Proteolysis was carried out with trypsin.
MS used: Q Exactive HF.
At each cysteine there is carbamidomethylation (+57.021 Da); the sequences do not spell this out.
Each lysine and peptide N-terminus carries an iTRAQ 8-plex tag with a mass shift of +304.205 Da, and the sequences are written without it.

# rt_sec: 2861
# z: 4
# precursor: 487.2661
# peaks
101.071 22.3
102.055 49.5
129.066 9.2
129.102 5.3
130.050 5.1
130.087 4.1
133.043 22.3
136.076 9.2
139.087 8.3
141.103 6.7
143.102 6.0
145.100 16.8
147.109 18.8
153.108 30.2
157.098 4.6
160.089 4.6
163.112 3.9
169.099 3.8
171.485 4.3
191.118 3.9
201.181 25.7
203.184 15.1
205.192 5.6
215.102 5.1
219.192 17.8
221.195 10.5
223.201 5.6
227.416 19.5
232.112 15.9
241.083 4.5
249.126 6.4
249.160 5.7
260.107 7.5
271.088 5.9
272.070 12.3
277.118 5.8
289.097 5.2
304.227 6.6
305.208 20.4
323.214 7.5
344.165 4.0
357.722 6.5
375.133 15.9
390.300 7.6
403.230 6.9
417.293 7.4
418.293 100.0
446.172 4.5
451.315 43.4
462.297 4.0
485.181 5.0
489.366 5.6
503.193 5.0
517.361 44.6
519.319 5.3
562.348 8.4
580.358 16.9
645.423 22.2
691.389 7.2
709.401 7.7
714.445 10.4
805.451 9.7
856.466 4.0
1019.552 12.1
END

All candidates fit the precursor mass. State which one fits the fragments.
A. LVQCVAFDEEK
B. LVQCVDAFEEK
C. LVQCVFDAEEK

B

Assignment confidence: very strong, 99%
Marked peaks: 101.07 (imm(Q)), 102.06 (imm(E)), 133.04 (imm(C(cam))), 375.13 (internal-CVD), 390.30 (a1), 418.29 (b1), 446.17 (internal-CVDA), 451.32 (y1), 489.37 (a2), 503.19 (internal-QCVD), 517.36 (b2), 562.35 (y2-18), 580.36 (y2), 645.42 (b3), 691.39 (y3-18), 709.40 (y3), 805.45 (b4), 856.47 (y4), 1019.55 (b6)